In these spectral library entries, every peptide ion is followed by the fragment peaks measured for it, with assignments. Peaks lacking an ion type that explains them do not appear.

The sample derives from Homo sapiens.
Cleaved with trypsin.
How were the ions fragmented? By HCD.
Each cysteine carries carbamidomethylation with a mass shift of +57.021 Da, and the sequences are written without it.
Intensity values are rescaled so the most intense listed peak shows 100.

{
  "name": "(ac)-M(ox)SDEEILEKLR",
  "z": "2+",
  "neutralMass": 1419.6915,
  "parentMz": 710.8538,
  "peak_list": {"175.119": [92, "y1"],"249.090": [29, "a2"],"259.074": [38, "b2-H2O"],"277.085": [40, "b2"],"288.203": [55, "y2"],"328.113": [53, "b3-CH4SO"],"374.104": [84, "b3-H2O"],"392.111": [54, "b3"],"416.297": [100, "y3"],"457.156": [35, "b4-CH4SO"]}
}
ID confidence: 0.99